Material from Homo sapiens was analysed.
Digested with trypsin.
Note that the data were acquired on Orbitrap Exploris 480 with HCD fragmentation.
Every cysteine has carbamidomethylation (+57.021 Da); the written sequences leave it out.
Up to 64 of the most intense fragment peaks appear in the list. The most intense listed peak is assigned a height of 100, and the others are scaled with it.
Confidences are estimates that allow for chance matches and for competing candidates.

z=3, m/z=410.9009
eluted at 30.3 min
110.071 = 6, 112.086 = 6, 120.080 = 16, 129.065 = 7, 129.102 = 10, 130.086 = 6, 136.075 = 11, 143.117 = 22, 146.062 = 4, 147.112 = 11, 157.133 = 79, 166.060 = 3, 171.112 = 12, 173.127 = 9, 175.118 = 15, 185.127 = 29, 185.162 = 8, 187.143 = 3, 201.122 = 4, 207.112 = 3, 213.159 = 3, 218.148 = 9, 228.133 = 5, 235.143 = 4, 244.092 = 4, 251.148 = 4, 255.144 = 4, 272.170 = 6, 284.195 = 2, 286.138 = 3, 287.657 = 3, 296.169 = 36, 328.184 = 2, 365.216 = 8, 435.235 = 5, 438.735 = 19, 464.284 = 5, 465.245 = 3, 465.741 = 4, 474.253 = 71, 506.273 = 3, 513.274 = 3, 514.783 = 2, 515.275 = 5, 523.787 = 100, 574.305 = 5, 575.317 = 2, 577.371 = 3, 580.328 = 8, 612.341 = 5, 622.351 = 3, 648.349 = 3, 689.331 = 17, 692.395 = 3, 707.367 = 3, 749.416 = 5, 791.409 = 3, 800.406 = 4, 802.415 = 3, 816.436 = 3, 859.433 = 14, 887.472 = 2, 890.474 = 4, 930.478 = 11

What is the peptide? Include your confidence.
#1 ALVAGIDRYPR 99%

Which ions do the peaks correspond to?
523.787 is y9++, 157.133 is a2, 474.253 is y8++, 296.169 is y4++, 185.127 is b2, 143.117 is internal VA-CO, 438.735 is y7++, 689.331 is y5-NH3, 175.118 is y1, 859.433 is y7-NH3, 171.112 is internal VA, 136.075 is imm. Y, 930.478 is y8-NH3, 185.162 is internal LV-CO, 580.328 is y10++, 129.065 is internal AG, 272.170 is y2, 112.086 is imm. R-NH3, 435.235 is y3, 515.275 is y9-NH3++, 574.305 is y4-NH3, 228.133 is internal VAG, 255.144 is y2-NH3, 465.741 is y8-NH3++, 465.245 is y8-H2O++, 213.159 is internal LV, 286.138 is internal GID, 287.657 is y4-NH3++, 802.415 is y6-NH3, 622.351 is b7-H2O, 514.783 is y9-H2O++, 284.195 is b3

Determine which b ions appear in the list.
b2 and b3.

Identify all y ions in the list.
y1, y2, y3, y4, y7, y8, y9 and y10.